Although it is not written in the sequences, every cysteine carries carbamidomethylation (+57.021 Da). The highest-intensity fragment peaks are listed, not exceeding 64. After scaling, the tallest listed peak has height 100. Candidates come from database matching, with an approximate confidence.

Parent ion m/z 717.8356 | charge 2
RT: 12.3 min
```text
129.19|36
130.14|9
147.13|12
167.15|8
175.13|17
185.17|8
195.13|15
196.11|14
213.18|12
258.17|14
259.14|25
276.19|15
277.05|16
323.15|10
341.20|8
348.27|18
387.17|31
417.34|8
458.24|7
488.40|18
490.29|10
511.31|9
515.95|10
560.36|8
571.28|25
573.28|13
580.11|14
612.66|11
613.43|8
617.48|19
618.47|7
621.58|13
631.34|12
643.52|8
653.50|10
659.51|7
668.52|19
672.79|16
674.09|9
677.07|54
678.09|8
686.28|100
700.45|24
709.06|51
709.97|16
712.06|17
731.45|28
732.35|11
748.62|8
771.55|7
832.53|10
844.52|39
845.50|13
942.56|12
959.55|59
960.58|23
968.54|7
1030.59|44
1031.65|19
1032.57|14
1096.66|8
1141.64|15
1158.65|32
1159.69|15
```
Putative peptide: EM(+15.99)QADLNEANKR
How sure: 0.99
Modifications: oxidation on M2; Mass error: -0.2 ppm; Share of listed intensity explained: 56%; Bonds covered: 10 of 11; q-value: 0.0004; Protein: Uncharacterized protein (A0A913WWE5); Location: 613-624; Species: Exaiptasia diaphana; Precursor neutral mass: 1433.657 Da
Interpreted peaks: 175.13 -> y1, 259.14 -> b2-H2O, 277.05 -> b2, 387.17 -> b3-H2O, 417.34 -> y3, 458.24 -> b4-H2O, 488.40 -> y4, 515.95 -> y9²⁺, 573.28 -> b5-H2O, 580.11 -> y10²⁺, 617.48 -> y5, 618.47 -> y5 isotope, 653.50 -> y11²⁺, 686.28 -> b6-H2O, 709.06 -> precursor-H2O²⁺, 731.45 -> y6, 732.35 -> y6 isotope, 844.52 -> y7, 845.50 -> y7 isotope, 942.56 -> y8-NH3, 959.55 -> y8, 960.58 -> y8 isotope, 1030.59 -> y9, 1031.65 -> y9 isotope, 1141.64 -> y10-NH3, 1158.65 -> y10, 1159.69 -> y10 isotope

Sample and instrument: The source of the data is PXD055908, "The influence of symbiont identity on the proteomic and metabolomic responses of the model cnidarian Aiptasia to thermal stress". Taxonomy: Exaiptasia diaphana. Sample details: material: host tissue fraction (symbionts removed). Protease for the digest: trypsin. Spectra were acquired by HCD fragmentation; the instrument was Orbitrap Fusion Lumos. Fragment tolerance: 0.5 m/z.